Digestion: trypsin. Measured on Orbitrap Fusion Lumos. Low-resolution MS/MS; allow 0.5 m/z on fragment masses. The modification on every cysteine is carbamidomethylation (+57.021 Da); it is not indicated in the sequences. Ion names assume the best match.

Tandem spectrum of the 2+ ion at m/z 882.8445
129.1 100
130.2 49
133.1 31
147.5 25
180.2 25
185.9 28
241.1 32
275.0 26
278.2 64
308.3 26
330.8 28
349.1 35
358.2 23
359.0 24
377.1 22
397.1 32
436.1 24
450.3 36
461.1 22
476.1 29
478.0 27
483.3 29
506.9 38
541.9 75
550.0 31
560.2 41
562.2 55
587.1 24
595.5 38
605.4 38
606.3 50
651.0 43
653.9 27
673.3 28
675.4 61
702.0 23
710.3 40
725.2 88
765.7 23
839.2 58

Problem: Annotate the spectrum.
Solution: 129.1 y1-H2O, 278.2 y2, 839.2 y8, 606.3 b5, 710.3 y7, 349.1 y3, 476.1 y5-NH3, 653.9 y11 2+, 436.1 y4

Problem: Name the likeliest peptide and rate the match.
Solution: {"KSQDFCCEGCGSAMK": "99%"}

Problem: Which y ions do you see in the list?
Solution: y2, y3, y4, y7, y8 and y11.

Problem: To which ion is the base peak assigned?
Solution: The ion y1-H2O accounts for m/z 129.1: the last residue (K), charge 1+ after loss of water.